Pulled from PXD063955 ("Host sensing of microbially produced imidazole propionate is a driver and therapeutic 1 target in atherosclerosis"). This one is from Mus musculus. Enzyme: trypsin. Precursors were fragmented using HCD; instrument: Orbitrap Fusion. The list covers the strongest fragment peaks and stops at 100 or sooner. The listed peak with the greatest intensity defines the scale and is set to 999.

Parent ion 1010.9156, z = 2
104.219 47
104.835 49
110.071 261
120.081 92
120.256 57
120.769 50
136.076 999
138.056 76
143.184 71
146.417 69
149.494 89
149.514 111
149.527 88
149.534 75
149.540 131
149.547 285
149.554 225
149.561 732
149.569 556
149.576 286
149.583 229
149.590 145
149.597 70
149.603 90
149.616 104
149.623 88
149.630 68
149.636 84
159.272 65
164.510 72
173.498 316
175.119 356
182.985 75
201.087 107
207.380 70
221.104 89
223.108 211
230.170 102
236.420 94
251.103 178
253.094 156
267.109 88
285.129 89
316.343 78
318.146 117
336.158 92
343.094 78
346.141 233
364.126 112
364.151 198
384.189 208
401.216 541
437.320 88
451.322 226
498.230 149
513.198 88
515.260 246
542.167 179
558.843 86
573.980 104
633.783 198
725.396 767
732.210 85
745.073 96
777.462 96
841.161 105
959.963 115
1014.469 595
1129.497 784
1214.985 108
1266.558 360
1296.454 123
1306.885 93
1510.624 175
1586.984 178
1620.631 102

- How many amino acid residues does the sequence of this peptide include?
  Number of residues: 16.

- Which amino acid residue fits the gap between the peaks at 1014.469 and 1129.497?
  Gap of 115.028 observed, consistent with residue mass 115.027 for aspartate (D).

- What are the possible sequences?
  [Acetyl]-ASYFDEHDC[Carbamidomethyl]EPLNPER
Reliability: probable

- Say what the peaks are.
  imm H (110.071); imm F (120.081); imm Y (136.076); y1 (175.119); b2 (201.087); internal SY-CO (223.108); internal SY (251.103); internal HD (253.094); internal EH (267.109); a3 (336.158); b3-H2O (346.141); b3 (364.151); y3-NH3 (384.189); y3 (401.216); y4-NH3 (498.230); internal SYFD (513.198); y4 (515.260); internal EHDC[Carbamidomethyl] (542.167); y10^2+ (633.783); y6 (725.396); y8 (1014.469); y9 (1129.497); y10 (1266.558); b10 (1296.454); y12 (1510.624); b13 (1620.631)

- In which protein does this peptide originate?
  E3 ubiquitin-protein ligase RNF181 (Rnf181, Q9CY62), residues 2 to 17.

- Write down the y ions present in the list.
  y1, y3, y4, y6, y8, y9, y10 and y12.